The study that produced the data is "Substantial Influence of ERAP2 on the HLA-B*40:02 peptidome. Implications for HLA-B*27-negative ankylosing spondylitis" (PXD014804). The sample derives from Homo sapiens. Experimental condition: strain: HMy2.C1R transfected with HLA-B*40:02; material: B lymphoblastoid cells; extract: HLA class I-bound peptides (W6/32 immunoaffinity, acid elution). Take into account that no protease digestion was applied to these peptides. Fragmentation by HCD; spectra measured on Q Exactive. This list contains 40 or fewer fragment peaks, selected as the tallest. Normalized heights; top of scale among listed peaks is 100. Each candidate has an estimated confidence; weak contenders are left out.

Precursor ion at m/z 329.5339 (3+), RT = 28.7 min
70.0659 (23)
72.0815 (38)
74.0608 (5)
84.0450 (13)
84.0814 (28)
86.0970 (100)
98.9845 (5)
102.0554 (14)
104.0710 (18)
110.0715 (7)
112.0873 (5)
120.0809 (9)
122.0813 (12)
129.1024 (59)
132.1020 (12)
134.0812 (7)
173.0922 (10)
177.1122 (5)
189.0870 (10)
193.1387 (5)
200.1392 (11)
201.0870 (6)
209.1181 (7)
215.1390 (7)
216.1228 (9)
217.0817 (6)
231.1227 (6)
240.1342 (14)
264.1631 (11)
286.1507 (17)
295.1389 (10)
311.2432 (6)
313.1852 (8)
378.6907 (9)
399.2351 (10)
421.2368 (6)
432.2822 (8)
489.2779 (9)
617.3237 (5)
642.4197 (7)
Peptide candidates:
1) SEKPIAKTL, 0.98
Mods: none; Formula: C44H79N11O14; Share of listed intensity explained: 44%; Cleavages seen: 4 of 8; Source protein: Zinc finger protein 318 (ZNF318, Q5VUA4)
Labelled peaks: y1 +L at 132.1020, y4 +AKT at 432.2822, y6 +PI at 642.4197, b2 +SE at 217.0817, b3^2 +K at 173.0922, y2-18 at 215.1390, a2 at 189.0870, Imm-P at 70.0659, Imm-T at 74.0608, Imm-E-18 at 84.0450, Imm-K-17 at 84.0814, Imm-L/I at 86.0970, Imm-E at 102.0554